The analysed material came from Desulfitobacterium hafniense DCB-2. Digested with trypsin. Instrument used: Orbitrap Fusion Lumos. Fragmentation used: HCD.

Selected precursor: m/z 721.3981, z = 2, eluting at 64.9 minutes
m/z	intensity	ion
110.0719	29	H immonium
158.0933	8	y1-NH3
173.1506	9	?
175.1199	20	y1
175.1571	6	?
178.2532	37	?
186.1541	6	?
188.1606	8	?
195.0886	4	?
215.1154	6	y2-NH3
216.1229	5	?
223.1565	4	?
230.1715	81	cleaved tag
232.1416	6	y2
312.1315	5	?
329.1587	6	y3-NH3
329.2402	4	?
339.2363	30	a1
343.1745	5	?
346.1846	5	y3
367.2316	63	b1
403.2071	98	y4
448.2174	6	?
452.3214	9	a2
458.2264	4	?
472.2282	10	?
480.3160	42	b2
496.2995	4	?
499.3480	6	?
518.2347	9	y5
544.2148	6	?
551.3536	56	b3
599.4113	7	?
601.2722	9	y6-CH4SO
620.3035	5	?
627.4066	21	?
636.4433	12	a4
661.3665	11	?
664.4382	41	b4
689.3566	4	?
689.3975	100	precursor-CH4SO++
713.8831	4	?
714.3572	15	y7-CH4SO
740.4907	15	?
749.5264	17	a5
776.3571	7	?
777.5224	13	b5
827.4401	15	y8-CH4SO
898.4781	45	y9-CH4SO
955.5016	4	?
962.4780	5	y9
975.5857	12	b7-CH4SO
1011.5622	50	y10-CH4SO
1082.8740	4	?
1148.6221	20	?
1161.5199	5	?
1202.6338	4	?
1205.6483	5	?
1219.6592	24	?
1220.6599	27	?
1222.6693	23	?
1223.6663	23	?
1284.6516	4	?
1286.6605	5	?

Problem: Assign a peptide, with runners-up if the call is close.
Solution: (+229.16)-HIAIIM(+15.99)DGNGR
Probability correct: 0.99

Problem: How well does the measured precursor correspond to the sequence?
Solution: Since the calculated m/z is 721.3928, the error works out to +7.4 ppm.

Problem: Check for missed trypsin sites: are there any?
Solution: No.